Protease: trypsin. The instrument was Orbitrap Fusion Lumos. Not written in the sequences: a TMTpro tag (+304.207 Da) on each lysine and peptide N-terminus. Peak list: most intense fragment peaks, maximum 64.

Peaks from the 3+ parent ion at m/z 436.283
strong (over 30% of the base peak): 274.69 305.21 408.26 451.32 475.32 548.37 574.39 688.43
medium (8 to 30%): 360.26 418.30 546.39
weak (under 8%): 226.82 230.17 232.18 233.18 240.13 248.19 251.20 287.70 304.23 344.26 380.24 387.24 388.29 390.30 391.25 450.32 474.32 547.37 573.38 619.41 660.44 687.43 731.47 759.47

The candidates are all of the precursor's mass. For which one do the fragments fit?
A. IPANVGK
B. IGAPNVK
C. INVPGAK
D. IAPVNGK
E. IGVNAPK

Answer E: IGVNAPK. b and y ions matched in the spectrum: 2 for A, 3 for B, 2 for C, 2 for D and 9 for E.

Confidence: 99%
Peak labels: y1 = 451.32, y2 = 548.37, y2++ = 274.69, y3 = 619.41, b1 = 418.30, b2 = 475.32, b3 = 574.39, b4 = 688.43, b5 = 759.47, a1 = 390.30, a3 = 546.39, a4 = 660.44, a5 = 731.47, cleaved tag = 305.21